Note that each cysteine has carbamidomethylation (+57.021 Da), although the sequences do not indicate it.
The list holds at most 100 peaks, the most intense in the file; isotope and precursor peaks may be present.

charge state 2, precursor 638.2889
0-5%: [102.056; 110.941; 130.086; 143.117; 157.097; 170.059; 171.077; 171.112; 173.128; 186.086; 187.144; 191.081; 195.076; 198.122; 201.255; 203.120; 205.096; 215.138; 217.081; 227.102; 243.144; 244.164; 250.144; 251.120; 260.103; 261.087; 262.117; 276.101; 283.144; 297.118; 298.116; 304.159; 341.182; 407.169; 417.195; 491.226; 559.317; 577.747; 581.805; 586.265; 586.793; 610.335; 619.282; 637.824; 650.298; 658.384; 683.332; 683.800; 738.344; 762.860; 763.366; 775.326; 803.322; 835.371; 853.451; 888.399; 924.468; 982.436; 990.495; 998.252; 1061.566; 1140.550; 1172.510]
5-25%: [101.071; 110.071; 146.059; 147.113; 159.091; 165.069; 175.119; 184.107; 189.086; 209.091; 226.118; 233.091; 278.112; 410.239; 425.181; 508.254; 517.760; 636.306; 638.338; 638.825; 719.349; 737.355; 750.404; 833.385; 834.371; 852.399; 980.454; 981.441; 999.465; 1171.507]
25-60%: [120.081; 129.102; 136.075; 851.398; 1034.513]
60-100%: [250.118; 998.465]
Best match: NYFNTQGFER [near certain, 99%]
Mods: none | Formula: C57H78N16O18 | Theoretical neutral mass: 1274.5680 Da | Explained intensity: 60% | Order not fixed by the main ion series: N1-Y2, G7-F8
Peak assignments: 101.071 imm Q; 102.056 imm E; 120.081 imm F; 136.075 imm Y; 175.119 y1; 186.086 internal QG; 205.096 internal GF; 250.118 a2; 251.120 a2 iso1; 260.103 b2-18; 261.087 b2-17; 262.117 internal FN; 278.112 b2; 304.159 y2; 407.169 b3-18; 417.195 y7-18(2+); 425.181 b3; 491.226 y4-17; 508.254 y4; 619.282 y5-17; 636.306 y5; 719.349 y6-18; 737.355 y6; 833.385 y7-18; 834.371 y7-17; 835.371 y7-17 iso1; 851.398 y7; 852.399 y7 iso1; 980.454 y8-18; 981.441 y8-17; 982.436 y8-17 iso1; 998.465 y8; 999.465 y8 iso1

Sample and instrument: The sample under study is from Marchantia polymorpha. Conditions of this sample: run type: fraction series; material: thallus with rhizoids; pooled conditions: Tak-1, Tak-2, Mpfer-1, Mpmri-1; extract: strong cation exchange fractionation; fraction: SCX fraction 7. The peptides result from digestion with trypsin. Tandem mass spectra were obtained on Q Exactive Plus by means of HCD fragmentation.